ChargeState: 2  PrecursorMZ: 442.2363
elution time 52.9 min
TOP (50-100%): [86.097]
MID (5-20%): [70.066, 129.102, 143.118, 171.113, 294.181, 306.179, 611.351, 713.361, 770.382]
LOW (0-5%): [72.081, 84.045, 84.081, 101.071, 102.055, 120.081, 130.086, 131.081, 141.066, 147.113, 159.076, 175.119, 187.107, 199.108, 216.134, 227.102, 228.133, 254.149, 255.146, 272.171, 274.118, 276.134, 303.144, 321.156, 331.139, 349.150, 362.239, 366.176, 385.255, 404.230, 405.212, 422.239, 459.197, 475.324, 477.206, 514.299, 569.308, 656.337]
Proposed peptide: LGGSFQFK (0.99)
PTMs: none | Measured neutral mass: 882.458 Da
Ion assignments:
m/z 84.045: imm Q-NH3
m/z 84.081: imm K-NH3
m/z 86.097: imm L/I
m/z 101.071: imm Q
m/z 120.081: imm F
m/z 129.102: y1-H2O
m/z 130.086: y1-NH3
m/z 143.118: a2
m/z 147.113: y1
m/z 171.113: b2
m/z 228.133: b3
m/z 276.134: int(FQ)
m/z 294.181: y2
m/z 349.150: int(GGSF)
m/z 404.230: y3-H2O
m/z 405.212: y3-NH3
m/z 422.239: y3
m/z 569.308: y4
m/z 656.337: y5
m/z 713.361: y6
m/z 770.382: y7

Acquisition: The material is from Segatella baroniae B14. Sample details: strain: B14; material: cells; medium: M2-B. Digestion enzyme: trypsin. How were the spectra acquired? On Q Exactive HF, using HCD.